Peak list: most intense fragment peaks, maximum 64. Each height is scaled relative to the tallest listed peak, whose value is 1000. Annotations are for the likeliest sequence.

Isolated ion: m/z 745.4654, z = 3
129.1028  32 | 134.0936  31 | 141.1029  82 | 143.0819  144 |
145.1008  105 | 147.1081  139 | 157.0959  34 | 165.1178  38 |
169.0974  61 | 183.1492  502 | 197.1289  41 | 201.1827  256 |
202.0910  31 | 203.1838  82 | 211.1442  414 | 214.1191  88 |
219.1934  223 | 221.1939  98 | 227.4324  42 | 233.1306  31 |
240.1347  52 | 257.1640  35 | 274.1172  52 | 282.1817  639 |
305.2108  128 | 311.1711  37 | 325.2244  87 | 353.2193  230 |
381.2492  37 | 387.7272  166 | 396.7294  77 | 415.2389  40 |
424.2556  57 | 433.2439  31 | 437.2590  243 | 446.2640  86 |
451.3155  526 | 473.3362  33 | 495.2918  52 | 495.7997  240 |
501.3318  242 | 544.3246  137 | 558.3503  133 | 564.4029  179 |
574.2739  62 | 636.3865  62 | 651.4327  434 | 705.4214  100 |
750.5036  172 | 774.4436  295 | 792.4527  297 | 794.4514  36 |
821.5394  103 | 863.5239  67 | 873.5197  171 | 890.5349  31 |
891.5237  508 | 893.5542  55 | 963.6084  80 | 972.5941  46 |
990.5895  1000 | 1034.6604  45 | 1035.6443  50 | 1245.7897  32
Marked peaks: 129.1028 -> int. VG-CO; 143.0819 -> int. AA; 157.0959 -> int. VG; 183.1492 -> int. PI-CO; 197.1289 -> int. VP; 211.1442 -> int. PI; 214.1191 -> int. AAA; 282.1817 -> int. PIA; 305.2108 -> cleaved tag; 353.2193 -> int. PIAA; 381.2492 -> int. VPIA; 424.2556 -> int. PIAAA; 433.2439 -> int. FSVV; 451.3155 -> y1; 473.3362 -> a2; 495.2918 -> int. PIAAAA; 501.3318 -> b2; 558.3503 -> b3; 564.4029 -> y2; 651.4327 -> y3; 705.4214 -> b4; 750.5036 -> y4; 774.4436 -> b5-H2O; 792.4527 -> b5; 821.5394 -> y5; 863.5239 -> a6; 873.5197 -> b6-H2O; 891.5237 -> b6; 963.6084 -> y7; 972.5941 -> b7-H2O; 990.5895 -> b7; 1034.6604 -> y8
Proposed sequence: (itraq8)-PVGFSVVPIAAAAVSLK(itraq8) (near certain, 99%)
Mods: an iTRAQ 8-plex tag on the N-terminus and an iTRAQ 8-plex tag on K17
Formula: C91[13C]14H176N24[15N]2O26
Precursor error: +3.8 ppm
Explained intensity: 71%
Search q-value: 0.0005
Protein: Anaphylatoxin-like domain-containing protein (LOC102170693, A0A452FTD9)
Residues: 904-920
Order not fixed by the main ion series: P1-V2, P8-I9

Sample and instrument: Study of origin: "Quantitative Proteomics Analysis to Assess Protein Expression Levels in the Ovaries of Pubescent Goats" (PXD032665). The sample originates from Capra hircus. Recorded for this sample: strain: Anhui white goat; material: ovary; itraq mix: prepubertal and pubertal ovaries. The protein sample was treated with trypsin for digestion. Data were collected on Q Exactive HF.